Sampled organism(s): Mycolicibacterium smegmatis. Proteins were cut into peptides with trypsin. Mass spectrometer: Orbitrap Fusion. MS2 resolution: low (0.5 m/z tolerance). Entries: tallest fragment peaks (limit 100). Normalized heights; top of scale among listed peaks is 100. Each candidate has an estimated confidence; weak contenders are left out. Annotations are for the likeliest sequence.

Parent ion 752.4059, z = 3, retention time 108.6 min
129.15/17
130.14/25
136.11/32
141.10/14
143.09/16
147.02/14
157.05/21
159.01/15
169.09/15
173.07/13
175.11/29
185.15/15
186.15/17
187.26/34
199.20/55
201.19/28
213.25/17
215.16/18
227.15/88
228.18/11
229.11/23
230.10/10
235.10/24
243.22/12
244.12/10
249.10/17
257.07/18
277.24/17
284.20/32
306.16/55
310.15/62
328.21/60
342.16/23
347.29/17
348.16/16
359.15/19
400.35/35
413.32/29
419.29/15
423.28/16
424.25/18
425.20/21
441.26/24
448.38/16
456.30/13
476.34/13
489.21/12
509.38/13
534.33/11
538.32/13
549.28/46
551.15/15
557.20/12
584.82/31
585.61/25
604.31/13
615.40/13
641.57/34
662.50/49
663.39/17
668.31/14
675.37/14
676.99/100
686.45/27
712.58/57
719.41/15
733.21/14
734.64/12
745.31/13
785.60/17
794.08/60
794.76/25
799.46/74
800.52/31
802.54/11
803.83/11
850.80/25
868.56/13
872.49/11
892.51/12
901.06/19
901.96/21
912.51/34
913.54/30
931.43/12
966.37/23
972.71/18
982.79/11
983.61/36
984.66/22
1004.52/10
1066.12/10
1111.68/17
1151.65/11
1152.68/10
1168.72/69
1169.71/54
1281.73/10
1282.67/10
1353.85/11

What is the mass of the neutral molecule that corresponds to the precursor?
The value is 2254.196 Da, the product of (m/z − 1.00728) and 3.

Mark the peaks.
ion	m/z
y1	175.11
y3	347.29
y4	448.38
y5	549.28
y6	662.50
y7	799.46
y7^2	400.35
y8	912.51
y9	983.61
y10	1111.68
y11	1168.72
y11^2	584.82
y12	1281.73
y12^2	641.57
y13^2	676.99
y14^2	712.58
y15^2	794.08
y16^2	850.80
y17^2	901.06
b2	229.11
y11-NH3	1151.65
a2	201.19
imm Y	136.11
y6 13C	663.39
y7 13C	800.52
y9 13C	984.66
y11 13C	1169.71
y12 13C	1282.67

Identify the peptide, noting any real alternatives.
  LDPETIYAAIGQALHLTTATR (firm)